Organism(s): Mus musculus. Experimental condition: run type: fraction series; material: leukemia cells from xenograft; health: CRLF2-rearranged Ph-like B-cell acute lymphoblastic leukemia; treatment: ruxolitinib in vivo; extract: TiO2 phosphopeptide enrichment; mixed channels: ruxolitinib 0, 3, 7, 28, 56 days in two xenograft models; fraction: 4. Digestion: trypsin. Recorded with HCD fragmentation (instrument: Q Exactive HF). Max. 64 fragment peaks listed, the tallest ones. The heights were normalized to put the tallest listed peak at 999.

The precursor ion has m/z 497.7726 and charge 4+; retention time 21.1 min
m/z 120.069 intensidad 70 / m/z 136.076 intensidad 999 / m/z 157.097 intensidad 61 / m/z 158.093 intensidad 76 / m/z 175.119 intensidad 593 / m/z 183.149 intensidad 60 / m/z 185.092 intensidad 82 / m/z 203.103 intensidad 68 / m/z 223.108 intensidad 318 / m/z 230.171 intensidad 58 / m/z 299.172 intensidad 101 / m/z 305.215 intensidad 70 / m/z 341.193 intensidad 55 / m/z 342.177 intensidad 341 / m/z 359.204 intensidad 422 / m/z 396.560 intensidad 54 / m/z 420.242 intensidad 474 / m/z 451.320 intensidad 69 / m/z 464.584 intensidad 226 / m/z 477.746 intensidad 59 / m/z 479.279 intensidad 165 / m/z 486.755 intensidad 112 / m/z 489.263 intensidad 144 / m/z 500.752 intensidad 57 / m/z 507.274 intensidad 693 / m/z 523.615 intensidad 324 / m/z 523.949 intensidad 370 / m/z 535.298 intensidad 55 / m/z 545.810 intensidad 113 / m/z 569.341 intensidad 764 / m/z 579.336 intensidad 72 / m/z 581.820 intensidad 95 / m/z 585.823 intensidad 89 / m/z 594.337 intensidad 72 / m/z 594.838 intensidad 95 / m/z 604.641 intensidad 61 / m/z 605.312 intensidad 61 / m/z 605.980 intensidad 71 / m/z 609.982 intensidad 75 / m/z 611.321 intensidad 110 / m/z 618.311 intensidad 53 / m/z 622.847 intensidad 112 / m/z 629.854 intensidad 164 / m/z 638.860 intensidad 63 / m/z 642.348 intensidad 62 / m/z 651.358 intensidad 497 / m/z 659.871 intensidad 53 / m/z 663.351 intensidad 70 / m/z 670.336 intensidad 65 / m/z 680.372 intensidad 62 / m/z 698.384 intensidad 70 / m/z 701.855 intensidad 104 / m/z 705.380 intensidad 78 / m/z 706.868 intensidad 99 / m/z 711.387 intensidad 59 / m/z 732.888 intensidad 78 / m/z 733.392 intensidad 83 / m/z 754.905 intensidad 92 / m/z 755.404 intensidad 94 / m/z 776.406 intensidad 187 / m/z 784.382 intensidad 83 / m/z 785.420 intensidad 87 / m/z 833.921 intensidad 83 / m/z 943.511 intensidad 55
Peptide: (+304.21)-DSYGGPPRREPLPSR, 0.99
Calculated mass: 1987.0560 Da
Fragment assignments: 136.08 Y immonium, 157.10 int PS-28, 158.09 y1-17, 175.12 y1, 185.09 int PS, 305.22 tag ion, 341.19 y3-18, 342.18 y3-17, 359.20 y3, 420.24 b1, 479.28 a2, 489.26 b2-18, 507.27 b2, 523.62 y14^3, 523.95 y14^3 M+1, 545.81 y9-17^2, 569.34 y5, 594.34 y10-17^2, 594.84 y10-17^2 M+1, 622.85 y11-17^2, 642.35 a3, 651.36 y12-17^2, 659.87 y12^2, 670.34 b3, 680.37 y6-18, 698.38 y6, 701.86 b10-17^2, 732.89 y13-17^2, 733.39 y13-17^2 M+1, 776.41 y14-17^2, 784.38 b5